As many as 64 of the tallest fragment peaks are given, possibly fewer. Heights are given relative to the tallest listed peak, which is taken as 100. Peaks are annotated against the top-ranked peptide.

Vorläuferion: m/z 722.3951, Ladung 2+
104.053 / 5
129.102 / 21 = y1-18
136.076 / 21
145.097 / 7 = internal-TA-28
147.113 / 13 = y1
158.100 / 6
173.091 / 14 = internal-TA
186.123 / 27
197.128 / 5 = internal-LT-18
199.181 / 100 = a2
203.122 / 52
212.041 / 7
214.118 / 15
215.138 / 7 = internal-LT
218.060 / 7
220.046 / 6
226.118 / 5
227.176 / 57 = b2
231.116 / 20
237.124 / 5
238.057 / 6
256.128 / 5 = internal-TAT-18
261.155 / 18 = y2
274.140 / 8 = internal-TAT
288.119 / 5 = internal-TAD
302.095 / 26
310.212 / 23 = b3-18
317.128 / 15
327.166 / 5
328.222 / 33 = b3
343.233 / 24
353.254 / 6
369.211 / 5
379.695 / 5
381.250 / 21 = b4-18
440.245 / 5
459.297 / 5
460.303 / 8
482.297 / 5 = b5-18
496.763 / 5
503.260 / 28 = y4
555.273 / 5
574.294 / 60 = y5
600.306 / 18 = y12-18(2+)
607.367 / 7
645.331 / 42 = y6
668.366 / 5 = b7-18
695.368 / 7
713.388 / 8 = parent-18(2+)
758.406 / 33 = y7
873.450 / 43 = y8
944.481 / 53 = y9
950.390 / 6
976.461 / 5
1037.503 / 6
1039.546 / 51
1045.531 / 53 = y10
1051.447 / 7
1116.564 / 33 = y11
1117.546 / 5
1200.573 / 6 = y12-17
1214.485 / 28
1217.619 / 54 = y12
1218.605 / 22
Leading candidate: LLTATADLAANQNK - very strong, 99%
PTMs: none | Chemical formula: C61H106N18O22 | Mass error: +1.9 ppm | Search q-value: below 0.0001 | Source protein: GNAT family N-acetyltransferase (BSQ49_03205, A0A3Q8CAM3) | Position in protein: 132-145 | Organism: Liquorilactobacillus hordei | Observed mass: 1442.776 Da

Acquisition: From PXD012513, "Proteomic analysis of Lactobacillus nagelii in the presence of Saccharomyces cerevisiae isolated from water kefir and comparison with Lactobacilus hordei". Conditions of this sample: organism: Liquorilactobacillus hordei; strain: TMW 1.1822; material: whole culture cells; treatment: none (single culture); time: 10 hour; medium: water kefir medium. enzyme=trypsin. Spectra from Q Exactive HF, fragmentation method HCD.